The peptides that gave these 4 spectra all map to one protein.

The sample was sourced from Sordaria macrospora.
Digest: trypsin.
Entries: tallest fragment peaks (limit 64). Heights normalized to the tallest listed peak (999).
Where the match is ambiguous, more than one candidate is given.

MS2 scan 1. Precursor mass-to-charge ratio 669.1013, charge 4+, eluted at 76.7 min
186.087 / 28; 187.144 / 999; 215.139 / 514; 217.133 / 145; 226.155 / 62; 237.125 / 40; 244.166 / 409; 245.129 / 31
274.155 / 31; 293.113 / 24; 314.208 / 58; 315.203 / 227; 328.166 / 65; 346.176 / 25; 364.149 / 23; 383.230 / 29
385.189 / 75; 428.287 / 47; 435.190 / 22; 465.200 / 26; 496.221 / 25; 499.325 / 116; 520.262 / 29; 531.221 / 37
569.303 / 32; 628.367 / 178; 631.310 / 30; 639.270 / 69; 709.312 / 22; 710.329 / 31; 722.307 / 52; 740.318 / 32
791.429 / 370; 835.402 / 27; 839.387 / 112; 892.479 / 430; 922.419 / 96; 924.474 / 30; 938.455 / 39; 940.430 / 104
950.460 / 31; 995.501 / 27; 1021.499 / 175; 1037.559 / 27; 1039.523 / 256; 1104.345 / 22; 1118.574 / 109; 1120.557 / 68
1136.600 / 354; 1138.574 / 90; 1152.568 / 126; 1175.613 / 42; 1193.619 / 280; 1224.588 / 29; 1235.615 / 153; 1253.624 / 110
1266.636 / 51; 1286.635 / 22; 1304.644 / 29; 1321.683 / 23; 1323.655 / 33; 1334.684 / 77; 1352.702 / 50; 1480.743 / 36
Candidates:
#1 TLVSIGTHDLDTVQGPFTYEALAPK [99%]
Identified fragments: 186.087: internal QG | 187.144: a2 | 215.139: b2 | 217.133: internal PF-CO | 226.155: y2-H2O | 244.166: y2 | 245.129: internal PF | 293.113: internal YE | 314.208: b3 | 315.203: y3 | 328.166: internal PFT-H2O | 346.176: internal PFT | 364.149: internal YEA | 383.230: b4-H2O | 428.287: y4 | 465.200: internal TYEA | 499.325: y5 | 628.367: y6 | 791.429: y7 | 892.479: y8 | 924.474: b9 | 1037.559: b10 | 1136.600: y10 | 1175.613: y11-H2O | 1193.619: y11 | 1304.644: y12-NH3 | 1321.683: y12 | 1334.684: b13-H2O | 1352.702: b13

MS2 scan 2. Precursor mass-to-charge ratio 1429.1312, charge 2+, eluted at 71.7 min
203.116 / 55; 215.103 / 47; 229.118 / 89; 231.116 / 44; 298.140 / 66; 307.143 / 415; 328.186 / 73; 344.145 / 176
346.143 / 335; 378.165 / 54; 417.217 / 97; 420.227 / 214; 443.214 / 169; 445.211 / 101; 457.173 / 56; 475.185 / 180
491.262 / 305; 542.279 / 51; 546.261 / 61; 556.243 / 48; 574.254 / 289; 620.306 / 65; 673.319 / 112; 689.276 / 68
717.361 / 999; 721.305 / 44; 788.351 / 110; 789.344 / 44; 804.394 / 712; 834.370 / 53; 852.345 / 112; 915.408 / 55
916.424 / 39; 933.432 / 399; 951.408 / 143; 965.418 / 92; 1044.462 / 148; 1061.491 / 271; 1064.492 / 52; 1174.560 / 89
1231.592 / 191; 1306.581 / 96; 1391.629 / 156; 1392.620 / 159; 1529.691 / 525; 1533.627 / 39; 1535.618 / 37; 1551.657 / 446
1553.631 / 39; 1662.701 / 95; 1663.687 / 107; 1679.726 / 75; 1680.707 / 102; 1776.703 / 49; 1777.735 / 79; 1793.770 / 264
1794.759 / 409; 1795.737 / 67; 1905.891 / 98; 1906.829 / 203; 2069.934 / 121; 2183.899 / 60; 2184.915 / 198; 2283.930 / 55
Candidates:
#1 VMDVEVDYLNQC(cam)C(cam)GLQESPEALC(cam)K [99%]
Identified fragments: 215.103: internal DV | 229.118: internal VE | 231.116: b2 | 298.140: internal PEA | 307.143: y2 | 328.186: internal VEV | 344.145: internal DVE | 346.143: b3 | 378.165: internal VDY | 417.217: a4 | 420.227: y3 | 443.214: internal DVEV | 445.211: b4 | 475.185: internal MDVE | 491.262: y4 | 546.261: a5 | 556.243: b5-H2O | 574.254: b5 | 620.306: y5 | 673.319: b6 | 717.361: y6 | 788.351: b7 | 804.394: y7 | 915.408: y8-H2O | 916.424: y8-NH3 | 933.432: y8 | 951.408: b8 | 1044.462: y9-NH3 | 1061.491: y9 | 1064.492: b9 | 1174.560: y10 | 1231.592: y11 | 1306.581: b11 | 1391.629: y12 | 1533.627: y13-H2O | 1551.657: y13 | 1662.701: y14-NH3 | 1679.726: y14 | 1776.703: y15-NH3 | 1793.770: y15 | 1794.759: y15 iso1 | 1906.829: y16 | 2069.934: y17 | 2184.915: y18

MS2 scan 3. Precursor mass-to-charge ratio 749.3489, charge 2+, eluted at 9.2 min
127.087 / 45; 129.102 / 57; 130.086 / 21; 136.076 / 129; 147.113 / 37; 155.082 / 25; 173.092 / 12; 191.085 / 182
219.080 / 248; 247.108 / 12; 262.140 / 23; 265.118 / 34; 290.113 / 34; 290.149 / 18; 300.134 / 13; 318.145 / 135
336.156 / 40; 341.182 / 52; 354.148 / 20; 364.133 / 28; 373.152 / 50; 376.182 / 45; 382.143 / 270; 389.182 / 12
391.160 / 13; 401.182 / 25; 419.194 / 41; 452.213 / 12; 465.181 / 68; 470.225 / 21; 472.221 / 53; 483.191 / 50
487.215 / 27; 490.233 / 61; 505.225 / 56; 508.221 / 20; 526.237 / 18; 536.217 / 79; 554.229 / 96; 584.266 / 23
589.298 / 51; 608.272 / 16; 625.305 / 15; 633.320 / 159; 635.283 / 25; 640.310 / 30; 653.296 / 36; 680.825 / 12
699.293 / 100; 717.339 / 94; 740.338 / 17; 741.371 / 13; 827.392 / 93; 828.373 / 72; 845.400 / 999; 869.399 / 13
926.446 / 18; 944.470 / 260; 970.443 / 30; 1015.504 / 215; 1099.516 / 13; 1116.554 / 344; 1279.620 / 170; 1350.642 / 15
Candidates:
#1 M(ox)AYTAVPDKENDK [99%]
Identified fragments: 129.102: y1-H2O | 130.086: y1-NH3 | 136.076: Imm-Y | 147.113: y1 | 155.082: b2-CH4SO | 173.092: internal TA | 191.085: a2 | 219.080: b2 | 247.108: internal YT-H2O | 262.140: y2 | 265.118: internal YT | 318.145: b3-CH4SO | 336.156: internal AYT | 341.182: internal PDK | 354.148: a3 | 364.133: b3-H2O | 376.182: y3 | 382.143: b3 | 419.194: b4-CH4SO | 465.181: b4-H2O | 470.225: internal PDKE | 483.191: b4 | 487.215: y4-H2O | 490.233: b5-CH4SO | 505.225: y4 | 526.237: a5 | 536.217: b5-H2O | 554.229: b5 | 584.266: internal PDKEN | 589.298: b6-CH4SO | 625.305: a6 | 633.320: y5 | 635.283: b6-H2O | 640.310: y11^2 | 653.296: b6 | 699.293: internal PDKEND | 740.338: precursor-H2O^2 | 827.392: y7-H2O | 828.373: y7-NH3 | 845.400: y7 | 944.470: y8 | 1015.504: y9 | 1099.516: y10-NH3 | 1116.554: y10 | 1279.620: y11 | 1350.642: y12

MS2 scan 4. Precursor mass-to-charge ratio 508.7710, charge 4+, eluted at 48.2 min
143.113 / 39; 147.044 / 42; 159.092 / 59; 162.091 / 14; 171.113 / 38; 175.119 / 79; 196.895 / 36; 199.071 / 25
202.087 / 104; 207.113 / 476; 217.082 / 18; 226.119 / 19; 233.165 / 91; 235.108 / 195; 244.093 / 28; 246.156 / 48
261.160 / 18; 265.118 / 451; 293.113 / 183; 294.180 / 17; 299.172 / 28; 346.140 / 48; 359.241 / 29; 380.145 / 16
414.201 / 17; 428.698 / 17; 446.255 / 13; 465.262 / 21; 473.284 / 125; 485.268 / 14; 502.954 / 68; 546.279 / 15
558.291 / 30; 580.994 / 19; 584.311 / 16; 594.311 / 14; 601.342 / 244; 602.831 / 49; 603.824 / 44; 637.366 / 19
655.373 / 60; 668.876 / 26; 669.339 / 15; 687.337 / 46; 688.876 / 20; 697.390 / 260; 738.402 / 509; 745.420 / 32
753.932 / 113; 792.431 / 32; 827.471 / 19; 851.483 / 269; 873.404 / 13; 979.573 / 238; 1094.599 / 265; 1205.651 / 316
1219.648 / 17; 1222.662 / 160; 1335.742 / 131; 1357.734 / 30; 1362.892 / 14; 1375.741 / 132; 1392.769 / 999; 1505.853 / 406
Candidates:
#1 YESFIGLQDKLHQNLAR [99%]
Identified fragments: 171.113: internal IG | 175.119: y1 | 199.071: internal ES-H2O | 207.113: internal SF-CO | 217.082: internal ES | 233.165: internal FI-CO | 235.108: internal SF | 244.093: internal QD | 246.156: y2 | 261.160: internal FI | 265.118: a2 | 293.113: b2 | 299.172: internal GLQ | 359.241: y3 | 380.145: b3 | 414.201: internal GLQD | 473.284: y4 | 485.268: internal LQDK | 584.311: y5-NH3 | 601.342: y5 | 602.831: y10-H2O^2 | 738.402: y6 | 851.483: y7 | 979.573: y8 | 1094.599: y9 | 1205.651: y10-NH3 | 1222.662: y10 | 1335.742: y11 | 1375.741: y12-NH3 | 1392.769: y12 | 1505.853: y13

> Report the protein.
phenylalanine--tRNA ligase (SMACR_05125, A0A8S8ZUV8).

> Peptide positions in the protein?
YESFIGLQDKLHQNLAR (127-143), TLVSIGTHDLDTVQGPFTYEALAPK (146-170), VMDVEVDYLNQCCGLQESPEALCK (298-321), MAYTAVPDKENDK (326-338).

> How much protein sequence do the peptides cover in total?
Of 608 residues, they cover 79 (13%).